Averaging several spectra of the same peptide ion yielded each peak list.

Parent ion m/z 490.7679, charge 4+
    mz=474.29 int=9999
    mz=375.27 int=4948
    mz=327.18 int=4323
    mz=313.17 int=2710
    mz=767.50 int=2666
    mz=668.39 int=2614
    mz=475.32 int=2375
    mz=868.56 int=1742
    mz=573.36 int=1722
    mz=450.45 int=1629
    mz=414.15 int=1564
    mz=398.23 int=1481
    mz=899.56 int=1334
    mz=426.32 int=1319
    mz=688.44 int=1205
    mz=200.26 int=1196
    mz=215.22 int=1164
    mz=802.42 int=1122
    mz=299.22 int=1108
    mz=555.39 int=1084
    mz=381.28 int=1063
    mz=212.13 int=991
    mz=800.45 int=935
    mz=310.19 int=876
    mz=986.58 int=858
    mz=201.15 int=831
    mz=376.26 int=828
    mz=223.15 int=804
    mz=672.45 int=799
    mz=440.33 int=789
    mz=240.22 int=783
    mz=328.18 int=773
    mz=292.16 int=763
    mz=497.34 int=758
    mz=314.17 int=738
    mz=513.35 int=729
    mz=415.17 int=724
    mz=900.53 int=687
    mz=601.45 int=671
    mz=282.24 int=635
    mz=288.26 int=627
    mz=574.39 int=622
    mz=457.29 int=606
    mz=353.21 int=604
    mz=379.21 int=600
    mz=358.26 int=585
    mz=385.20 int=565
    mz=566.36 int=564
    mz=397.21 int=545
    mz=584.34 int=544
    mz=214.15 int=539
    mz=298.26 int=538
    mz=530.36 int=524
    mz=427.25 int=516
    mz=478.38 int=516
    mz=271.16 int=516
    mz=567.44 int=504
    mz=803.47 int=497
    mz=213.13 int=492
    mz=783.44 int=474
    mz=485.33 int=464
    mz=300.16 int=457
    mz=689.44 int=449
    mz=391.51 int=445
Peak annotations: 288.26 [y2], 375.27 [y3], 474.29 [y4], 573.36 [y5], 688.44 [y6], 802.42 [y7], 899.56 [y8], 450.45 [y8^2], 986.58 [y9], 313.17 [b3], 426.32 [b4], 497.34 [b5], 584.34 [b6], 271.16 [y2-NH3], 358.26 [y3-NH3], 457.29 [y4-NH3], 555.39 [y5-H2O], 566.36 [b6-H2O], 376.26 [y3+i], 427.25 [b4+i], 475.32 [y4+i], 574.39 [y5+i], 689.44 [y6+i], 803.47 [y7+i], 900.53 [y8+i]
Top candidate: VVNIASYQVSPNDVVSIR
Confidence: 99%
Molecular formula: C86H142N24O28
Monoisotopic mass: 1959.0425 Da
Intensity explained: 50%
Backbone bonds with an ion: 12 of 17
From protein: Small ribosomal subunit protein uS4 (rpsD, P0A7V8)
Location: 129-146
Organism: Escherichia coli
Order not shown by the fragments: V1-N3, Y7-V9, I17-R18

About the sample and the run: The sample was taken from Escherichia coli. Fragmentation was done with HCD. MS2 resolution: low (0.5 m/z tolerance).